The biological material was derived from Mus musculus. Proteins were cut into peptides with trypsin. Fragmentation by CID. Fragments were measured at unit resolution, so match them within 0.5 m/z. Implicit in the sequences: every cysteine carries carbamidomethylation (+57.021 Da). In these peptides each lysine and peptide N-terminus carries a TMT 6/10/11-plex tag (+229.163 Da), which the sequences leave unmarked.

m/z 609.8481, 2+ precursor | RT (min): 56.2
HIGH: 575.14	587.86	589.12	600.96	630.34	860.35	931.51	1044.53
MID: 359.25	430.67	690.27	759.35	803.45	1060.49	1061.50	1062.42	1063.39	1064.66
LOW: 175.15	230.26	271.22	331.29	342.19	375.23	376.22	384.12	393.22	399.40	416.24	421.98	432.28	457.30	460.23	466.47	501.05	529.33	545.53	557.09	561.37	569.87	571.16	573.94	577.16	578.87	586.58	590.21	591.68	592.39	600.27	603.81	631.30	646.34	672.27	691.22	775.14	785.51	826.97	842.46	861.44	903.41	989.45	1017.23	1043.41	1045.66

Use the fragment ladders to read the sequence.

Precursor m/z 609.8481 at 2+ works out to 1217.682 Da neutral mass.

Here is the y series, read from the C-terminus and starting from water plus a proton (19.018):
y1 175.15: +156.13 = R
y ion 416.24: +241.09 = a gap that could be L/I + Q
y ion 529.33: +113.09 = L/I
y ion 630.34: +101.01 = T
y ion 759.35: +129.01 = E
y ion 860.35: +101.00 = T
From the last y ion to the intact peptide (MH+): 358.34 = E with the terminal +229.16

b-ion series, N-terminus onward, starting at 1.007 (a proton):
b2 460.23: +459.22 = a gap that could be D + D, or E + T, or M + V, after taking off the terminal +229.16
b3 589.12: +128.89 = E
b4 690.27: +101.15 = T
b5 803.45: +113.18 = L/I
b ion 931.51: +128.06 = a gap that could be Q, or A + G
b ion 1044.53: +113.02 = L/I
Gap from the last b ion to MH+ - H2O: 156.15 = R

These steps get as far as ETETL[128.06]LR, leaving the gaps open. Leu and Ile weigh the same, so both are written L.

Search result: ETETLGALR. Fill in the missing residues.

Gap 128.06 -> GA (128.059)
Whole peptide: calculated 1217.682 Da, measured 1217.682.

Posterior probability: 0.99
Peak labels:
  175.15 y1
  271.22 y2-17
  331.29 a1
  342.19 y3-17
  359.25 y3 or b1
  416.24 y4
  430.67 y8^2
  432.28 a2
  460.23 b2
  529.33 y5
  561.37 a3
  571.16 b3-18
  589.12 b3
  590.21 b3+i
  600.96 precursor-18^2
  630.34 y6
  631.30 y6+i
  672.27 b4-18
  690.27 b4
  691.22 b4+i
  759.35 y7
  785.51 b5-18
  803.45 b5
  860.35 y8
  861.44 y8+i
  903.41 a7
  931.51 b7
  1044.53 b8
  1045.66 b8+i